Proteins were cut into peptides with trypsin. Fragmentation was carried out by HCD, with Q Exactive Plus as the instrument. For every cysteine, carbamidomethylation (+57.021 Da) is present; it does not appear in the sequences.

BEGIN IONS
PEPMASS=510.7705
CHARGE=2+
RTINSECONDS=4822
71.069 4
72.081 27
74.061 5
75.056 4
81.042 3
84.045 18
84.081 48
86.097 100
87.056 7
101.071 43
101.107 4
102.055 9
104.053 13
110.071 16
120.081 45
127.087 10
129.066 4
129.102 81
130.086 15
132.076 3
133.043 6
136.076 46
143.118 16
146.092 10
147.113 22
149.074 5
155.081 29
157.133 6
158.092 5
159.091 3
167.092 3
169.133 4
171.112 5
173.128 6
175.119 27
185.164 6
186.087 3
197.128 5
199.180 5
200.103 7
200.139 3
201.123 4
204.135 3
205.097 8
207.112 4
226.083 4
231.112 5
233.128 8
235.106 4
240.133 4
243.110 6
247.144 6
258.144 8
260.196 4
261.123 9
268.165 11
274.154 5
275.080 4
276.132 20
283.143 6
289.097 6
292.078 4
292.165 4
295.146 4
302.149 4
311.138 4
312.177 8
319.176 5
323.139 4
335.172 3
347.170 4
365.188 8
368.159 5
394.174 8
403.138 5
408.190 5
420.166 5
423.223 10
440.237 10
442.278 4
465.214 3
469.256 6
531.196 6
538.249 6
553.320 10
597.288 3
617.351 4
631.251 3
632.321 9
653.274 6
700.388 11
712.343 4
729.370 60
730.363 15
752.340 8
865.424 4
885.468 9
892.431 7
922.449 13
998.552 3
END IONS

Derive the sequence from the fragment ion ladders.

Precursor neutral mass is 1019.526 Da (m/z 510.7705, charge state 2+).

y ladder from the C-terminus, baseline water + proton = 19.018:
y1 175.119: +156.101 = R
y3 469.256: +294.137 = a gap consistent with F + F
y4 632.321: +163.065 = Y
y5 729.370: +97.049 = P
y6 892.431: +163.061 = Y
Last y ion to whole peptide (MH+): 128.10 = K

So far the sequence reads KYPY[gap 294.137]R, with masses in place of the unread parts.

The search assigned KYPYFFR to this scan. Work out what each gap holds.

294.137 = FF (calculated 294.137)
Its calculated mass is 1019.523 Da, and the precursor gives 1019.526.

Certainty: very high, 99%
Ions assigned:
Imm-K-NH3 84.081
a(1) 101.107
Imm-F 120.081
Imm-Y 136.076
y(1)-NH3 158.092
y(1) 175.119
b(2)-H2O 274.154
b(2) 292.165
y(5)++ 365.188
internal PYF 408.190
y(3) 469.256
y(4) 632.321
y(5)-NH3 712.343
y(5) 729.370
y(6) 892.431